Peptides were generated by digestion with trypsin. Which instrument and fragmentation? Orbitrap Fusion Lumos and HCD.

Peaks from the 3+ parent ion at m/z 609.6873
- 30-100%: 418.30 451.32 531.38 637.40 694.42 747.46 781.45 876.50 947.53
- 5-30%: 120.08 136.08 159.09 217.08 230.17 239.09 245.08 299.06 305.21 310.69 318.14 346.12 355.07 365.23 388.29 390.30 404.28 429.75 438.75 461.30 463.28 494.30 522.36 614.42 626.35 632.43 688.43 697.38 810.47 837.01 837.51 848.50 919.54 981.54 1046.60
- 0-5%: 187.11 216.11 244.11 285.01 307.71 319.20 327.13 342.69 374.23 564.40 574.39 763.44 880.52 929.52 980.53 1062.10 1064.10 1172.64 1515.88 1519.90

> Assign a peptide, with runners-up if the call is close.
[TMTpro]-ILTDEAVSGWK[TMTpro] 99%

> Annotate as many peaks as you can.
451.32 (y1 +K[TMTpro]) | 637.40 (y2 +W) | 319.20 (y2^2+) | 694.42 (y3 +G) | 781.45 (y4 +S) | 880.52 (y5 +V) | 418.30 (b1 +[TMTpro]-I) | 531.38 (b2 +L) | 632.43 (b3 +T) | 747.46 (b4 +D) | 876.50 (b5 +E) | 947.53 (b6 +A) | 1046.60 (b7 +V) | 310.69 (y2-17^2+) | 763.44 (y4-18) | 614.42 (b3-18) | 929.52 (b6-18) | 1172.64 (b9-18) | 390.30 (a1) | 848.50 (a5) | 919.54 (a6) | 187.11 (VS internal) | 216.11 (GW-28 internal) | 217.08 (TD internal) | 244.11 (GW internal) | 245.08 (DE internal) | 346.12 (TDE internal) | 159.09 (Imm-W) | 305.21 (tag ion)

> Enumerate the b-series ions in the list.
b1, b2, b3, b4, b5, b6 and b7.